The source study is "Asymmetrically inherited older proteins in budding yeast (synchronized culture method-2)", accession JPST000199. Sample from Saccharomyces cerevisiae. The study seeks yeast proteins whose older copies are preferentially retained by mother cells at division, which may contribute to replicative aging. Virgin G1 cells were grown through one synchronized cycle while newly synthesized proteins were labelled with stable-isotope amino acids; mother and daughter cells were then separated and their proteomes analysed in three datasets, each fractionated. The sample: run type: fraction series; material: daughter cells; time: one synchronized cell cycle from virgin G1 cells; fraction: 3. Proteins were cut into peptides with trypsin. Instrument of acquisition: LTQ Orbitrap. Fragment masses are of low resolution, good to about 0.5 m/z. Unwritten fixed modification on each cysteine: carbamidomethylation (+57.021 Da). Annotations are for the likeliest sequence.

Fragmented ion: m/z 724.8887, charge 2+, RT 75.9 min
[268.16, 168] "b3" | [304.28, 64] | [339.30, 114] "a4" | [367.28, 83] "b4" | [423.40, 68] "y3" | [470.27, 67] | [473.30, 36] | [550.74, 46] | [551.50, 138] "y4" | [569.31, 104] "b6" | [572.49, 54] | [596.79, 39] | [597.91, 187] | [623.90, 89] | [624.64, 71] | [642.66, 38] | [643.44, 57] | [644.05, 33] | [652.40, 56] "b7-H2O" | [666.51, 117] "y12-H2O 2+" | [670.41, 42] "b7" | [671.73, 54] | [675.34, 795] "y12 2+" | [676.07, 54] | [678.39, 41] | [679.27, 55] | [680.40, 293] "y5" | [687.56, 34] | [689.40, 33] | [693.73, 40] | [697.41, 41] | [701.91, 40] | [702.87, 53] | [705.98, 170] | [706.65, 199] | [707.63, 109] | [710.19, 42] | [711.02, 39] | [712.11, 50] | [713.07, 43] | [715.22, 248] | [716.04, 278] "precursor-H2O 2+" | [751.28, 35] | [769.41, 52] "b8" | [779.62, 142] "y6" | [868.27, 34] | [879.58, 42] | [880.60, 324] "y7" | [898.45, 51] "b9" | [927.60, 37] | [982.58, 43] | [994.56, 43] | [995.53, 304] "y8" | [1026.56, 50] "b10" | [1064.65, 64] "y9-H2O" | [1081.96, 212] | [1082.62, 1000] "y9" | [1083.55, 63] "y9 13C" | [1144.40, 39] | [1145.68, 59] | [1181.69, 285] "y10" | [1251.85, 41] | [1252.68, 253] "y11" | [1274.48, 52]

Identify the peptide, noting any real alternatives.
VPAVSDTVEQLER(+6), near certain

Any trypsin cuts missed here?
Missed cleavages: none.